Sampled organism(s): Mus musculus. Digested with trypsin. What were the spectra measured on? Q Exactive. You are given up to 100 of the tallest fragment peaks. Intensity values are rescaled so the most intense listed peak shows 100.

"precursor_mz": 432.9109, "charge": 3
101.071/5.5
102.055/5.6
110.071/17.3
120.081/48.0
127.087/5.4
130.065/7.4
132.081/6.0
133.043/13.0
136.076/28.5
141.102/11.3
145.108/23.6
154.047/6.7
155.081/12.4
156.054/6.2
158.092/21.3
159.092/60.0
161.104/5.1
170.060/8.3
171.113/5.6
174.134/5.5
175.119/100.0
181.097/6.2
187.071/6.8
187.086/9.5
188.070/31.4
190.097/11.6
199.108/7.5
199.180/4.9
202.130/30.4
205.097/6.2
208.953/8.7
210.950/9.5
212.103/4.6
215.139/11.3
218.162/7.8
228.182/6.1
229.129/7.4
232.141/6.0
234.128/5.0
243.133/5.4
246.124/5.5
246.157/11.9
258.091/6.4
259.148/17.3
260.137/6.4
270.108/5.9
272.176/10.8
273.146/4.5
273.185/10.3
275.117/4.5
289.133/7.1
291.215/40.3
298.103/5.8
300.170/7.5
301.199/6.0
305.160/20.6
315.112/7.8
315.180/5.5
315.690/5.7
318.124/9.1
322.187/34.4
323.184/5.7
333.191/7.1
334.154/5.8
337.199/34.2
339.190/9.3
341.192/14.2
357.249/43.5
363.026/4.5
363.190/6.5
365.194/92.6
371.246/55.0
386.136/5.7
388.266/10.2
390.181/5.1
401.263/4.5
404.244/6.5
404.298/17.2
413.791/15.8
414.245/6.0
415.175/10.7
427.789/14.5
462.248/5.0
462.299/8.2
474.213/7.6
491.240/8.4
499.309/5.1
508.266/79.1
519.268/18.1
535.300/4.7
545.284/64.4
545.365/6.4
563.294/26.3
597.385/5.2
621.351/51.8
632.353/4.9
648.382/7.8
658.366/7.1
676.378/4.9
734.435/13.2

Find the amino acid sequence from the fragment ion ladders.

Since the precursor at m/z 432.9109 has charge 3+, its neutral mass is 1295.711 Da.

Reading from the C-terminal end, the y series starts at water plus a proton (19.018):
y1 175.119: +156.101 = R
y2 322.187: +147.068 = F
y3 508.266: +186.079 = W
y4 621.351: +113.085 = L/I
y5 734.435: +113.084 = L/I
Step from the last y ion to MH+: 562.28 = residues left unassigned

b series, N-terminal end first, starting from the mass of a proton (1.007):
b1 202.130: +201.123 = G with the terminal +144.10
b2 365.194: +163.064 = Y
b3 462.248: +97.054 = P
b4 563.294: +101.046 = T
b5 676.378: +113.084 = L/I

Peptide: [iTRAQ4plex]-GYPTLLWFR | calculated mass: 1295.715 Da. The mass differences alone cannot distinguish L from I.

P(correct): 0.99
Explained peaks: Imm-F (120.081), Imm-Y (136.076), cleaved tag (145.108), y_1-NH3 (158.092), Imm-W (159.092), int. PT-CO (171.113), a_1 (174.134), y_1 (175.119), int. PT-H2O (181.097), int. PT (199.108), b_1 (202.130), int. TL (215.139), y_3-NH3++ (246.124), int. LW-CO (272.176), int. LW (300.170), y_2-NH3 (305.160), y_2 (322.187), int. WF (334.154), a_2 (337.199), b_2 (365.194), b_3 (462.248), y_3-NH3 (491.240), y_3 (508.266), a_4 (535.300), b_4-H2O (545.284), b_4 (563.294), y_4 (621.351), a_5 (648.382), b_5-H2O (658.366), b_5 (676.378), y_5 (734.435)